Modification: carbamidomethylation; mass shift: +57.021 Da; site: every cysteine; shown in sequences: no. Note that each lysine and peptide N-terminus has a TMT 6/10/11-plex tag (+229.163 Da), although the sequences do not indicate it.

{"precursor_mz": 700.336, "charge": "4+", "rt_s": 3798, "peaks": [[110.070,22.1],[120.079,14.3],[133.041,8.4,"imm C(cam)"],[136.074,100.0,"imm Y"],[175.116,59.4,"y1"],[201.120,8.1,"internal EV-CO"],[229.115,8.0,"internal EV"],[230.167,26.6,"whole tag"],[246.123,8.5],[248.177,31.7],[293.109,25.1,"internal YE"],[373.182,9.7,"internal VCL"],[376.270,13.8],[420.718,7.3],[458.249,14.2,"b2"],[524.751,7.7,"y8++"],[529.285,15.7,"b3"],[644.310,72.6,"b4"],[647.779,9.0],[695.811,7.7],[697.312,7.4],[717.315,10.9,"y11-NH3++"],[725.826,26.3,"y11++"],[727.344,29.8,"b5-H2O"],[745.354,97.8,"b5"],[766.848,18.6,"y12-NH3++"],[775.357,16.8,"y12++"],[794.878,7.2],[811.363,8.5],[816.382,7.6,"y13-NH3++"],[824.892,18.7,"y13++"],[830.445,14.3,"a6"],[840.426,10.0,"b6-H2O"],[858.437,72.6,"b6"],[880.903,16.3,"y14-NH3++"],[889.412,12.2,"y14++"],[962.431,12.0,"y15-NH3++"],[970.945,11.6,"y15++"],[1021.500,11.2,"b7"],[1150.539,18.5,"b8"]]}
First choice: NNADTLYEVVCLESESERERR
Assignment confidence: 0.99
Modified residues: only the fixed ones; Chemical formula: C112[13C]4H189N34[15N]O43S; Cleavages seen: 11 of 20; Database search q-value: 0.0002; Protein: Rab GTPase-activating protein 1 (Rabgap1, A2AWA9); Species: Mus musculus; Measured neutral mass: 2797.315 Da; Order not fixed by the main ion series: N1-N2, C11-E13, S14-R20

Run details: Origin (species): Mus musculus. The digesting enzyme was trypsin. Instrument used: Orbitrap Exploris 240. Fragmentation used: HCD.